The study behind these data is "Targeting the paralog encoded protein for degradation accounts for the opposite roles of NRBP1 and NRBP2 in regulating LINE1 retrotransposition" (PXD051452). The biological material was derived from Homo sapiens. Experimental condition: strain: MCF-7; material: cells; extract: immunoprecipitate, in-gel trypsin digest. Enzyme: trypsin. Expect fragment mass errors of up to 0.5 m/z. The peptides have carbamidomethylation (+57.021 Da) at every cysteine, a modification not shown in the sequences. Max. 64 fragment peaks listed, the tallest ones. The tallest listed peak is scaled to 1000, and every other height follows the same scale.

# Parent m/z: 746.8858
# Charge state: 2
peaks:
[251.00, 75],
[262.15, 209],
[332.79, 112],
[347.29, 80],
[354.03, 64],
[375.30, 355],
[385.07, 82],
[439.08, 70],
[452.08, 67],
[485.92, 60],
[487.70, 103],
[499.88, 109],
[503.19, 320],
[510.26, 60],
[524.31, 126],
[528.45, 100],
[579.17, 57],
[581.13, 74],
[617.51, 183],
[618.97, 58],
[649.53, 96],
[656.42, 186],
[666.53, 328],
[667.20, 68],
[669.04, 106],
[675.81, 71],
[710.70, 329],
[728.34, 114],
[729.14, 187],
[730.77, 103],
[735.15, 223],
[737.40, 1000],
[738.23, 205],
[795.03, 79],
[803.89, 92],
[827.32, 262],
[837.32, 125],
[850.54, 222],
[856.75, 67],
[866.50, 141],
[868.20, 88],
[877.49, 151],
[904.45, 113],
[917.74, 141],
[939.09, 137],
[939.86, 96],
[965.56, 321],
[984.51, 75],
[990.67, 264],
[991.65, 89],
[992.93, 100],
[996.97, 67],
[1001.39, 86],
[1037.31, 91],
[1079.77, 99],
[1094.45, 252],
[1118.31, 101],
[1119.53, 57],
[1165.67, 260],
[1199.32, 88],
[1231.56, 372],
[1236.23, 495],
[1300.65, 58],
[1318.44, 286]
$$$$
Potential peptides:
* LE[+14.0157]AAEDIAYQLSR 85%
PTMs: methylation on E2
Elemental formula: C65H105N17O23
Precursor mass error: +0.1 ppm
Explained intensity: 49%
Cleavages seen: 10 of 12
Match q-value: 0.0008
Protein match: Prohibitin 1 (PHB1, P35232)
Species: Homo sapiens
Measured neutral mass: 1491.757 Da
Order not fixed by the main ion series: L1-E2, S12-R13
Fragment ions: 262.15 [y2], 375.30 [y3], 503.19 [y4], 510.26 [b5-H2O], 528.45 [b5], 618.97 [y11++], 666.53 [y5], 737.40 [y6], 827.32 [b8], 850.54 [y7], 965.56 [y8], 990.67 [b9], 991.65 [b9 M+1], 1094.45 [y9], 1165.67 [y10], 1231.56 [b11], 1236.23 [y11], 1300.65 [b12-H2O]